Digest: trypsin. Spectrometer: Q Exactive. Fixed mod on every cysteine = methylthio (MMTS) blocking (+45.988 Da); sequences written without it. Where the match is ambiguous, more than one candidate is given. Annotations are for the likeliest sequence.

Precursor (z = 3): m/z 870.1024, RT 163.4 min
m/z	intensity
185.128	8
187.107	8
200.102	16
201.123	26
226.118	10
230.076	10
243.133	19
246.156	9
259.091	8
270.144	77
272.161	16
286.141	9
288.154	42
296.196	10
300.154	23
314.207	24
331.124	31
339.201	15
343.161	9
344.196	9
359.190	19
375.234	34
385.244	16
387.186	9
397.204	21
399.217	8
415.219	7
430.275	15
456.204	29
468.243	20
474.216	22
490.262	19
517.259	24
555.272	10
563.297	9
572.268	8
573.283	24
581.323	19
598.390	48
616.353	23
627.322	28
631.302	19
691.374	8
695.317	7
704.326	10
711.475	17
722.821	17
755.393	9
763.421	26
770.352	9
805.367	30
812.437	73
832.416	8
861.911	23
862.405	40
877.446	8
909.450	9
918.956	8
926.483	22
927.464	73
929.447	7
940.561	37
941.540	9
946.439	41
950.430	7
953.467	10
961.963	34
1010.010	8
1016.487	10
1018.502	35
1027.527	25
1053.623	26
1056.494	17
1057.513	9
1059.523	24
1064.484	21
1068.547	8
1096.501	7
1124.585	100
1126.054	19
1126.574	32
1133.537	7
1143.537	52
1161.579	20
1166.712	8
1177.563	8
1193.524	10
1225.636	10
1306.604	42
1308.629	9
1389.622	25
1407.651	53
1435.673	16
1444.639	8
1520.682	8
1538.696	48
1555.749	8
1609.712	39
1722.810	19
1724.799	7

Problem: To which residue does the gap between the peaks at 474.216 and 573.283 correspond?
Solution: Observed difference: 99.067. Matching residue: valine (V). Residue mass: 99.068.

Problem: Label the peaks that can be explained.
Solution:
y(3): 375.234
y(4): 490.262
y(5): 627.322
y(7): 812.437
y(8): 927.464
y(9): 1056.494
y(10): 1143.537
y(10)++: 572.268
y(11): 1306.604
y(12): 1407.651
y(12)++: 704.326
y(13): 1538.696
y(14): 1609.712
y(14)++: 805.367
y(15): 1722.810
y(15)++: 861.911
y(17)++: 961.963
y(18)++: 1018.502
b(3): 288.154
b(4): 359.190
b(5): 474.216
b(6): 573.283
y(8)-H2O: 909.450
y(12)-H2O: 1389.622
y(12)-H2O++: 695.317
y(13)-H2O: 1520.682
y(17)-NH3++: 953.467
y(18)-NH3++: 1010.010
y(19)-NH3++: 1059.523
b(3)-H2O: 270.144
b(5)-H2O: 456.204
b(6)-H2O: 555.272
b(8)-H2O: 755.393
int LA: 185.128
int SL: 201.123
int SLA: 272.161
int ADV: 286.141
int LSI-H2O: 296.196
int LAD: 300.154
int LSI: 314.207
int SILA: 385.244
int SLAD: 387.186
int DVLS: 415.219
y(15)++ M+1: 862.405

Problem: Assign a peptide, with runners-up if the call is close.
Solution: SSLADVLSILAMTYSEN(+0.98)GKHDSLR 0.95

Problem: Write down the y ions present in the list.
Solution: y3, y4, y5, y7, y8, y9, y10, y11, y12, y13, y14, y15, y17 and y18.

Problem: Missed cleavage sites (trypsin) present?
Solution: The peptide has 1, after K19.